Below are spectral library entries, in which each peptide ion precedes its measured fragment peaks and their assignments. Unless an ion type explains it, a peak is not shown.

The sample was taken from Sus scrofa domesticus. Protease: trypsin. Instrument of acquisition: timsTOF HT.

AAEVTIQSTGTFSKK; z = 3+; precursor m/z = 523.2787
428.230|177 "y8²⁺"; 454.236|108 "b5-H2O"; 610.354|173 "y5"; 713.388|298 "b7"; 750.419|111 "y7-H2O"
768.425|235 "y7"; 837.440|153 "y8-H2O"; 855.456|999 "y8"; 966.500|263 "y9-NH3"; 983.517|665 "y9"
1096.601|432 "y10"; 1197.644|809 "y11"; 1296.723|713 "y12"; 1407.748|573 "y13-H2O"; 1496.790|429 "y14"
Confidence: very strong